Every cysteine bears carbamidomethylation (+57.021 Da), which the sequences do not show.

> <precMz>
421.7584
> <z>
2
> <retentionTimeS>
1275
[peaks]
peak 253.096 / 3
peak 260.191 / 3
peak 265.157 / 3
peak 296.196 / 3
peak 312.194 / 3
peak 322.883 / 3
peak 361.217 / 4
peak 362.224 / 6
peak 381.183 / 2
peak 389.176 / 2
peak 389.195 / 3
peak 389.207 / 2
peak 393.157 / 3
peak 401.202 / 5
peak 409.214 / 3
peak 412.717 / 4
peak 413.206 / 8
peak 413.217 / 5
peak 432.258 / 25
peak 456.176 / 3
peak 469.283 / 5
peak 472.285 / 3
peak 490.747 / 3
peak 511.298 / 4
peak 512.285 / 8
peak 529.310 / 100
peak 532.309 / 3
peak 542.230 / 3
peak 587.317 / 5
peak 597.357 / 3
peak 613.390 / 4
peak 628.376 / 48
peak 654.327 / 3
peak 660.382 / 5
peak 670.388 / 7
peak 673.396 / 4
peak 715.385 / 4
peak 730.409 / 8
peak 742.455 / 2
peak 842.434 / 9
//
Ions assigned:
361.217 → y3+
432.258 → y4+
529.310 → y5+
265.157 → y5++
628.376 → y6+
511.298 → y5-H2O+
512.285 → y5-NH3+
362.224 → y7-H2O++
296.196 → b3-H2O+
Interpretation: TIVPAVSR
Conf.: firm
Modifications: none
Calculated monoisotopic mass: 841.5022 Da
Intensity explained: 62%
Backbone bonds with an ion: 4 of 7
Organism: Brucella abortus
Neutral mass: 841.502 Da
Order not fixed by the main ion series: T1-I2, V6-R8

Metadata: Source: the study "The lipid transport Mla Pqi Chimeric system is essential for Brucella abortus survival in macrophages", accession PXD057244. Origin (species): Brucella abortus. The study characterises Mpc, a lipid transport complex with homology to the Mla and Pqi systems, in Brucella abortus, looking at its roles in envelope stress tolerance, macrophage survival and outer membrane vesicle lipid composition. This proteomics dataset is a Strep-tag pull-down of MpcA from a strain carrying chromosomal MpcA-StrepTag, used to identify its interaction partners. Experimental condition: material: cell lysate; extract: Strep-tag affinity pull-down of MpcA (MagStrep XT beads). Digestion was done with trypsin. Instrument for these spectra: timsTOF Pro.